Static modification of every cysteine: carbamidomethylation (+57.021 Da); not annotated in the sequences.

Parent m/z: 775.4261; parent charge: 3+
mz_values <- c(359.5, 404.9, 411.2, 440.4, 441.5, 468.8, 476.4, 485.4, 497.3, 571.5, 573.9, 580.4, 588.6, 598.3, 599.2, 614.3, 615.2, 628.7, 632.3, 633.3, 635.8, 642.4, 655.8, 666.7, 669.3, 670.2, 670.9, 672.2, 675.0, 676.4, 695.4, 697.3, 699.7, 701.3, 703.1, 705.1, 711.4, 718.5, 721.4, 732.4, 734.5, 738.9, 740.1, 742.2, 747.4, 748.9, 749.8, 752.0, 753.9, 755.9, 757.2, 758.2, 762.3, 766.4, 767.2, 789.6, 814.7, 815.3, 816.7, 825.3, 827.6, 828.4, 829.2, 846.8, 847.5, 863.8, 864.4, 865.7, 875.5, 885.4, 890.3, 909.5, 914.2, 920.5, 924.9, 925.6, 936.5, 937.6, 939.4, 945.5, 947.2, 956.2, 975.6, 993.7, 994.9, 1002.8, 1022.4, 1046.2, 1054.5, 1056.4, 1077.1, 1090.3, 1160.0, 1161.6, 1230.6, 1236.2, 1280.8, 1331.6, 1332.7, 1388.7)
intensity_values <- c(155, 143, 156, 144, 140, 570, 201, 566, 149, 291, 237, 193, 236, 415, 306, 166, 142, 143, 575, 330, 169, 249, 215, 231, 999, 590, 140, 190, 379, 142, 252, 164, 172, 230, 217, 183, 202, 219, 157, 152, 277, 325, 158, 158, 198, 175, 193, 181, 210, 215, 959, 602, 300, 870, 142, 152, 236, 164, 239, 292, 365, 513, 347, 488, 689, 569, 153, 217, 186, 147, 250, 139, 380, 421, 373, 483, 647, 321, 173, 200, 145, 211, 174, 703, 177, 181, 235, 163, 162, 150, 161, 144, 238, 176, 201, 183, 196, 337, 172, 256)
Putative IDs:
1) SFAAVGVDPAVM[Oxidation]GIGPAVAIPAAVK	90%
Elemental formula: C106H174N26O30S
Precursor error: -1.9 ppm
Matched intensity: 32%
Backbone bonds with an ion: 10 of 24
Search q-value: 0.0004
Precursor neutral mass: 2323.256 Da
Fragment assignments:
  468.8 y10²⁺
  476.4 b5
  485.4 y5
  598.3 y6
  614.3 b7-H2O
  632.3 b7
  655.8 y14²⁺
  669.3 y7
  747.4 b8
  789.6 y17²⁺
  828.4 b18²⁺
  846.8 y18²⁺
  863.8 b19²⁺
  920.5 b20²⁺
  924.9 y20²⁺
  936.5 y10
  937.6 y10 13C
  993.7 y11
  1161.6 b12
  1331.6 b14
  1332.7 b14 13C
  1388.7 b15

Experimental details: The sample was prepared from Ceratopteris richardii. Conditions of this sample: run type: fraction series; material: frond extract; extract: native extract, size exclusion chromatography. Digestion enzyme: trypsin. The data come from Orbitrap Fusion. The fragment scans are low resolution (about ±0.5 m/z).